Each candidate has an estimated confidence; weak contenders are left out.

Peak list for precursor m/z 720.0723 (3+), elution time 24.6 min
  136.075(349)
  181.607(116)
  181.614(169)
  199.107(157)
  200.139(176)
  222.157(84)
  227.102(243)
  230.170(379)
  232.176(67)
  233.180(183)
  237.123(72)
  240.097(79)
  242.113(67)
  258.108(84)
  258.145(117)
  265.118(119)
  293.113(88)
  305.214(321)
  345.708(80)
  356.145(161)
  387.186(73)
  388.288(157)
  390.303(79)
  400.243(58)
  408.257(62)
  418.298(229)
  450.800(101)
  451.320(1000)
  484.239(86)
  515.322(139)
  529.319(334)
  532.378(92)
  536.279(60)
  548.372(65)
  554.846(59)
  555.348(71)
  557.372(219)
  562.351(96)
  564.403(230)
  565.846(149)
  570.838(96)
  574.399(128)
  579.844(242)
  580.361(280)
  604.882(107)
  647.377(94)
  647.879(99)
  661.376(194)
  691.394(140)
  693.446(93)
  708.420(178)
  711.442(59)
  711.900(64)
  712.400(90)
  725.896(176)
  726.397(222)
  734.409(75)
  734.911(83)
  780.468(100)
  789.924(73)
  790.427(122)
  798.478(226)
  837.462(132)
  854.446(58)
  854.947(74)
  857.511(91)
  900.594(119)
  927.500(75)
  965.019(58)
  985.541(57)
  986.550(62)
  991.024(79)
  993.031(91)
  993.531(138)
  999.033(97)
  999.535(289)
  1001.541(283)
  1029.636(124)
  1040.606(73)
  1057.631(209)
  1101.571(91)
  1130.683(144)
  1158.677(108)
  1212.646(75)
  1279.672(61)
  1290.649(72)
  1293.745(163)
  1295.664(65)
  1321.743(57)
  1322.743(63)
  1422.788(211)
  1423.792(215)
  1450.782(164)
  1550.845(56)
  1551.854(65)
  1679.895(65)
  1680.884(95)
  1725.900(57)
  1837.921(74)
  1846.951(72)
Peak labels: y_1 at 451.320, immonium Y at 136.075, b_7²⁺ at 529.319, cleaved tag at 305.214, y_2 at 580.361, b_8²⁺ at 579.844, b_1 at 418.298, b_5-NH3 at 798.478, b_10²⁺ M+1 at 726.397, b_2-NH3 at 557.372, a_10 M+1 at 1423.792, a_10 at 1422.788, b_7 at 1057.631, b_9²⁺ at 661.376, y_3 at 708.420, b_10²⁺ at 725.896, b_10 at 1450.782, a_9 at 1293.745, a_8 at 1130.683, y_3-NH3 at 691.394, y_4 at 837.462, b_2 at 574.399, a_7 at 1029.636, b_11²⁺ M+1 at 790.427, int. GSI at 258.145, b_8 at 1158.677, y_2-H2O at 562.351, b_8-H2O²⁺ at 570.838, y_6 at 1101.571, int. PGSIE at 484.239, y_3-H2O²⁺ at 345.708, a_1 at 390.303, b_12²⁺ M+1 at 854.947, int. GSIE at 387.186, b_7-NH3 at 1040.606, b_11²⁺ at 789.924, int. PGS at 242.113, b_9 M+1 at 1322.743, b_5²⁺ at 408.257, b_4-NH3 at 711.442, b_12²⁺ at 854.446, b_9 at 1321.743
Shortlist:
#1 [TMTpro]-LRPGSIETYEQEK[TMTpro]: 99%
Molecular formula: C83[13C]14H158N20[15N]4O30; Monoisotopic mass: 2157.1927 Da; Mass error: +1.1 ppm; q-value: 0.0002; Species: Homo sapiens; Precursor neutral mass: 2157.195 Da

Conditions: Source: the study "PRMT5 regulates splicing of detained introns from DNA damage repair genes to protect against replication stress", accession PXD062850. Species: Homo sapiens. The study asks why Merkel cell carcinoma cells are sensitive to PRMT5 inhibition. Cells were treated with a PRMT5 inhibitor for 4, 8 or 12 days and profiled by multiplexed TMT proteomics, alongside CRISPR screening and transcriptome analysis of detained intron splicing. Conditions of this sample: material: Merkel cell carcinoma cells. The peptides result from digestion with trypsin. Measured on Orbitrap Eclipse (HCD).